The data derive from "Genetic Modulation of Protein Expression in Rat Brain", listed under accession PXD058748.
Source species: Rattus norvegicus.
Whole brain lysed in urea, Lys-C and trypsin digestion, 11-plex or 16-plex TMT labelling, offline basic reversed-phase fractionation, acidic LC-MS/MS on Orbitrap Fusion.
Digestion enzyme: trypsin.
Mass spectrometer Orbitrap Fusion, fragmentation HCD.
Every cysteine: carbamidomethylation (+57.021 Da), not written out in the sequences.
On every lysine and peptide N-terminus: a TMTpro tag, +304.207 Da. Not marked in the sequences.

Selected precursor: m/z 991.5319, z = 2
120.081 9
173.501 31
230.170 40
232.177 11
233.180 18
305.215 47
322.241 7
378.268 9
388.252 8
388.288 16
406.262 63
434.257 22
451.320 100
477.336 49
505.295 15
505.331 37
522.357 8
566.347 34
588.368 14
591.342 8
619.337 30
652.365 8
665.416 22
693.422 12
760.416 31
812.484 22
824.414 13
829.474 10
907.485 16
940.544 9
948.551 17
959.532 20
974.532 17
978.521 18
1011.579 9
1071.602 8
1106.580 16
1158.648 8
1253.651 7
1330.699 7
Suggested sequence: TVM[+15.9949]GDFAQFVDK, confident
Modified residues: oxidation on M3 | Formula: C77[13C]14H142N16[15N]4O26S | Precursor error: +0.8 ppm | Explained intensity: 67% | Protein: Albumin (Alb, P02770) | Protein's organism: Rattus norvegicus | Observed mass: 1981.049 Da | Stretches of unproven order: G4-D5
Peak annotations: {"y1": 451.32, "b1": 406.26, "a2": 477.34, "cleaved tag": 305.22, "b2": 505.33, "y2": 566.35, "b5-CH4SO": 760.42, "y3": 665.42, "y4": 812.48, "prec-CH4SO(2+)": 959.53, "b7-CH4SO": 978.52, "b6-CH4SO": 907.49, "b8-CH4SO": 1106.58, "b3-CH4SO": 588.37, "b5": 824.41, "imm. F": 120.08, "a1": 378.27, "y5": 940.54, "y6": 1011.58, "b3": 652.37, "y7": 1158.65, "b9-CH4SO": 1253.65, "y9": 1330.70}